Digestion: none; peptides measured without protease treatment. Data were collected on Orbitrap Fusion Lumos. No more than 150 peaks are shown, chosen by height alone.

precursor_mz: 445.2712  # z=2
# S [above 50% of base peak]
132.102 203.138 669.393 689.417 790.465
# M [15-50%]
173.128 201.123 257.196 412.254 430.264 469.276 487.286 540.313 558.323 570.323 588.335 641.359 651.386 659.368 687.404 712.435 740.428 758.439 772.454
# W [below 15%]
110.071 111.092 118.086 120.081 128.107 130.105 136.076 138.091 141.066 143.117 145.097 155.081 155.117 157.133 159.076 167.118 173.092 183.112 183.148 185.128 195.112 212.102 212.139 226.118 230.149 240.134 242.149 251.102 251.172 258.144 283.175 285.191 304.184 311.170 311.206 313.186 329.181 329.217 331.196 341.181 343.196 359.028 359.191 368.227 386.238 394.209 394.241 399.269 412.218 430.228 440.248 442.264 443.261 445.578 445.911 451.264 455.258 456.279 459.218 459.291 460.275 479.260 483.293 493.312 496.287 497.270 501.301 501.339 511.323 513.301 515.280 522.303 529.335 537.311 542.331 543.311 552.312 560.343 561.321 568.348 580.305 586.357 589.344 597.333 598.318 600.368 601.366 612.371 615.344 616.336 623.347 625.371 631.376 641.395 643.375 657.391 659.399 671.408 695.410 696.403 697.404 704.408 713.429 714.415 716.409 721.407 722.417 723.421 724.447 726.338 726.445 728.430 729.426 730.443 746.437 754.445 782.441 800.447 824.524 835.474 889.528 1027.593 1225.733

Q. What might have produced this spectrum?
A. VTKTVGTAL
Assignment confidence: 0.99

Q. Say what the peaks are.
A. 132.10 y1 | 790.47 y8 | 689.42 y7 | 669.39 b7-H2O | 203.14 y2 | 740.43 b8-H2O | 173.13 a2 | 201.12 b2 | 687.40 b7 | 758.44 b8 | 430.26 b4 | 772.45 y8-H2O | 412.25 b4-H2O | 230.15 internal TK | 359.19 internal TVGT | 511.32 b5-H2O | 586.36 b6 | 329.22 b3 | 173.09 internal TA | 386.24 internal KTVG | 343.20 y4-H2O | 460.28 y5 | 329.18 internal VGTA | 671.41 y7-H2O | 240.13 internal TVG-H2O | 529.34 b5 | 258.14 internal TVG | 185.13 y2-H2O | 561.32 y6 | 730.44 a8 | 442.26 y5-H2O | 313.19 internal TKT-H2O | 568.35 b6-H2O | 331.20 internal TKT | 145.10 internal TA-CO | 543.31 y6-H2O | 501.34 a5 | 311.21 b3-H2O | 183.11 b2-H2O | 212.14 internal TK-H2O | 159.08 internal GT | 141.07 internal GT-H2O | 304.18 y3 | 155.08 internal TA-H2O | 889.53 prec

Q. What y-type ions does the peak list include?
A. y1, y2, y3, y5, y6, y7 and y8.